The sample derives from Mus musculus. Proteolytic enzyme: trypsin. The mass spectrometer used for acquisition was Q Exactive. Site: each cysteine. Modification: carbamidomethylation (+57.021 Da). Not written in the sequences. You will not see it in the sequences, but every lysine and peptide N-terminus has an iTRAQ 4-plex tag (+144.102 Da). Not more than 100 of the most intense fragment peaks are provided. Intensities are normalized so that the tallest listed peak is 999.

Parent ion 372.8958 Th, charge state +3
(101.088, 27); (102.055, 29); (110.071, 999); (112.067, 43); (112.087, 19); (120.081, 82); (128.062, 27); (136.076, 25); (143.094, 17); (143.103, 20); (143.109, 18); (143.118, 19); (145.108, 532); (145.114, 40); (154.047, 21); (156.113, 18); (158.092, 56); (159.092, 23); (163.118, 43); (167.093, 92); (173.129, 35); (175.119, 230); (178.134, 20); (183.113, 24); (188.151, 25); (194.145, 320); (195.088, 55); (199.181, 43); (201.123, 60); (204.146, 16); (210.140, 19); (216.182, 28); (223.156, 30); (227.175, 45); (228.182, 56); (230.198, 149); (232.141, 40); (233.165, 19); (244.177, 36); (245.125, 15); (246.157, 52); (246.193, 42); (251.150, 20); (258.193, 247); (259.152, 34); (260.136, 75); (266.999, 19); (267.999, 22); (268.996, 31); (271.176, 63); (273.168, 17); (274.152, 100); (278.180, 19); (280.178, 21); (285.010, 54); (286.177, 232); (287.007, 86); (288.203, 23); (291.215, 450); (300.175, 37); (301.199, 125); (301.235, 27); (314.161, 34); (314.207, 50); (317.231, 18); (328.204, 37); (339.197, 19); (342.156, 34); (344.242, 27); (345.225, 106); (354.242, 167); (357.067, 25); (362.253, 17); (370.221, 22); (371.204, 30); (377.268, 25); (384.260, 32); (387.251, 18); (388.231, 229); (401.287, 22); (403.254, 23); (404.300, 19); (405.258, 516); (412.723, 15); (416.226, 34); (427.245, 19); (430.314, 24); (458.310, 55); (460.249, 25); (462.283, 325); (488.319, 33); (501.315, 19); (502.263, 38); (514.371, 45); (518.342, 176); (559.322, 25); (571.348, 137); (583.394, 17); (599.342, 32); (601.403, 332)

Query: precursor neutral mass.
From (m/z − 1.00728) × 3 we get 1115.666 Da.

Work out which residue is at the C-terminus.
Lysine (K)

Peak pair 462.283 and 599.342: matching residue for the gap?
The match is histidine (H): gap 137.059, residue mass 137.059.

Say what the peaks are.
mz,ion
291.215,y1
518.342,y3
328.204,y4²⁺
258.193,b1
405.258,b2
462.283,b3
599.342,b4
300.175,b4²⁺
388.231,y2-NH3
501.315,y3-NH3
387.251,b2-H2O
230.198,a1
377.268,a2
571.348,a4
167.093,int. GH-CO
195.088,int. GH
223.156,int. HL-CO
251.150,int. HL
342.156,int. FGH
110.071,H immonium
120.081,F immonium
145.108,intact tag

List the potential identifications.
LFGHLNK (0.99)

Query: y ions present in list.
y1, y3 and y4.

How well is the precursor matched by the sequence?
The theoretical value, m/z 372.8971, yields a relative error of -3.5 ppm.

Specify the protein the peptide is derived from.
Maestro heat-like repeat-containing protein family member 1 (Mroh1, E0CZ22), residues 1471 to 1477.

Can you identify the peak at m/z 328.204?
m/z 328.204 is due to y4²⁺, that is, the last 4 residues (HLNK), charge 2+.